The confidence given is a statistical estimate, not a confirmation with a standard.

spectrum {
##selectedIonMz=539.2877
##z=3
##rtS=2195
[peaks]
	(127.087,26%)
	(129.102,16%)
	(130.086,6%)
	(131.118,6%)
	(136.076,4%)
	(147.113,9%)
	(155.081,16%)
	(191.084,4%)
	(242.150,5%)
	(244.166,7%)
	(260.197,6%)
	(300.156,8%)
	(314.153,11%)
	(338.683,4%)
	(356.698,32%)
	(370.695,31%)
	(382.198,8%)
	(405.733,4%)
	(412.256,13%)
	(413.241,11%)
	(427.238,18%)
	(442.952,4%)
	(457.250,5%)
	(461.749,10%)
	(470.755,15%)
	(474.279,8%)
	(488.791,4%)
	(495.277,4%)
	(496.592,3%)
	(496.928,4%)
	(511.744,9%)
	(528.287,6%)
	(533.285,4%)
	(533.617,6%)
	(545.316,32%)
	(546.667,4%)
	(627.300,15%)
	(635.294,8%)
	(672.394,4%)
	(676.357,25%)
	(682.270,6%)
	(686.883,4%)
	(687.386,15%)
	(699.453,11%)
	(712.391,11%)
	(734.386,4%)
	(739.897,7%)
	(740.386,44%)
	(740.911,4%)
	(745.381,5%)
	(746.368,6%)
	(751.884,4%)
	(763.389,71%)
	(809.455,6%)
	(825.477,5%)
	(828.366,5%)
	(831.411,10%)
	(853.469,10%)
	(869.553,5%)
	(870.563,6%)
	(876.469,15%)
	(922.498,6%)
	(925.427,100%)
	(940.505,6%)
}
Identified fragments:
y1 +K 147.113
y4 +NRG 474.279
y5 +A 545.316
y6 +M 676.357
y6(2+) 338.683
y7 +S 763.389
y7(2+) 382.198
y8 +L 876.469
y9(2+) +L 495.277
y13(2+) 739.897
b5 627.300
b5(2+) 314.153
b6 +L 740.386
b6(2+) 370.695
b7 +L 853.469
b7(2+) 427.238
b8 +S 940.505
b8(2+) 470.755
y1-18 129.102
y1-17 130.086
y4-17 457.250
y5-17 528.287
y7-18 745.381
y7-17 746.368
b8-18 922.498
b8-18(2+) 461.749
a6 712.391
a7 825.477
precursor-18(3+) 533.285
precursor-17(3+) 533.617
Candidate peptides:
1. HDRAFLLSMANRGK (prob. 0.99)
Modifications: none
Chemical formula: C69H114N24O19S
Precursor mass error: -0.0 ppm
Matched intensity: 54%
Backbone bonds with an ion: 8 of 13
Organism: Homo sapiens
Neutral mass: 1614.841 Da
Residues whose order the peaks leave open: D2-F5, N11-G13

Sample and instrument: Sample organism: Homo sapiens. Sample details: strain: U2OS; treatment: untreated; time: 0 h; extract: His10-SUMO-2 conjugate purification (denaturing). Protease for the digest: trypsin. Peptide fragmentation: HCD.